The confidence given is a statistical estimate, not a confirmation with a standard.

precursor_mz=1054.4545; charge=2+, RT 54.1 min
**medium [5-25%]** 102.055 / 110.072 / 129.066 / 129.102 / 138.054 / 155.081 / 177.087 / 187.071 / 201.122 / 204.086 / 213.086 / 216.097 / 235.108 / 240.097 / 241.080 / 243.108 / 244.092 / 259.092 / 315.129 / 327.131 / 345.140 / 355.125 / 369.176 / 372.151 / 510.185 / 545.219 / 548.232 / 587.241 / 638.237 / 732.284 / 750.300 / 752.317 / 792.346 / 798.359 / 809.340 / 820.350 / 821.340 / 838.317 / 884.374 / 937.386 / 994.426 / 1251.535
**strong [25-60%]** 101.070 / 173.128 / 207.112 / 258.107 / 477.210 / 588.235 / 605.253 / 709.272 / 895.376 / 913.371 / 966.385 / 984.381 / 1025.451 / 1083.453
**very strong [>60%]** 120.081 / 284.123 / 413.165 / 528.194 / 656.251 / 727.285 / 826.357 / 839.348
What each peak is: y2 177.09, y6 548.23, y7 605.25, y8 752.32, y9 839.35, y11 1025.45, b2 258.11, b9 984.38, b10 1083.45, y3-H2O 216.10, y4-H2O 345.14, y7-H2O 587.24, y9-H2O 821.34, b2-H2O 240.10, b2-NH3 241.08, b9-H2O 966.39, b12-H2O 1251.54, a1 102.06, internal GGQ 243.11, internal PGE 284.12, internal DQA 315.13, internal GGQE 372.15, internal PGEE 413.17, internal PGEED 528.19, internal PGEEDQ 656.25, imm(Q) 101.07, imm(F) 120.08
Potential peptides:
* EQPGEEDQAVSVSFGGQEGSA [0.80]
* EQPGEDEQAVSVSFGGQEGSA [0.05]
Observed mass: 2106.894 Da

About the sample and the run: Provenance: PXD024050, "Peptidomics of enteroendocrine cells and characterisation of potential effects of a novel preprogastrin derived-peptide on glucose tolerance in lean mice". Biological source: Mus musculus. Proteolytic digestion was not part of the sample preparation. The instrument was Q Exactive.